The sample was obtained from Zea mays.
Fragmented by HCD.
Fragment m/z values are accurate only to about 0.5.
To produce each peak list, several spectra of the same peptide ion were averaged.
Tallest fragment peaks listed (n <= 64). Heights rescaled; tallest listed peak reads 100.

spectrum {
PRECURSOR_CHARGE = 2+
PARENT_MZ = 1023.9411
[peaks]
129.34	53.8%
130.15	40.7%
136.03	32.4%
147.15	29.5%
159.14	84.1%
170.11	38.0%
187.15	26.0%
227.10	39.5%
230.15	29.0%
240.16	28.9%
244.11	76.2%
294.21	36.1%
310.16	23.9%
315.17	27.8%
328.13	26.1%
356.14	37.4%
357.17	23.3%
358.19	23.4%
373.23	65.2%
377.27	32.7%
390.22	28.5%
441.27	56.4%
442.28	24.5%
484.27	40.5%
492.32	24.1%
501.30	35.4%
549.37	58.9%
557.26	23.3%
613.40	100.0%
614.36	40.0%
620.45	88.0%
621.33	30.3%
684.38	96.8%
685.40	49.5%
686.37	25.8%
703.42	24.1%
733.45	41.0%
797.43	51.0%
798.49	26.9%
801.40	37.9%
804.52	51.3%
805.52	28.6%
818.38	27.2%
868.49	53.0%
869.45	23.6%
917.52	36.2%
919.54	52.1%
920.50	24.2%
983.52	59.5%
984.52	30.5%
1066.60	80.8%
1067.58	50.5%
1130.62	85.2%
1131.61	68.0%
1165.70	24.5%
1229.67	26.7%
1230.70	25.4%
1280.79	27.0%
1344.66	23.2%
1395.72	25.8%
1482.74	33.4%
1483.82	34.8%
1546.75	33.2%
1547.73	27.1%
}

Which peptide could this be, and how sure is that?
WGEQSDDVFDALAGDFM[Oxidation]K [99%]

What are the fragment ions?
147.15: y1 | 294.21: y2 | 441.27: y3 | 613.40: y5 | 684.38: y6 | 797.43: y7 | 868.49: y8 | 983.52: y9 | 492.32: y9 2+ | 1130.62: y10 | 1229.67: y11 | 1344.66: y12 | 1546.75: y14 | 244.11: b2 | 373.23: b3 | 501.30: b4 | 703.42: b6 | 818.38: b7 | 917.52: b8 | 484.27: b4-NH3 | 801.40: b7-NH3 | 614.36: y5 isotope | 685.40: y6 isotope | 798.49: y7 isotope | 869.45: y8 isotope | 984.52: y9 isotope | 1131.61: y10 isotope | 1230.70: y11 isotope | 1547.73: y14 isotope

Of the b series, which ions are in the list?
b2, b3, b4, b6, b7 and b8.

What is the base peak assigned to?
The identity of the m/z 613.40 peak is y5: the last 5 residues (GDFMK), charge 1+.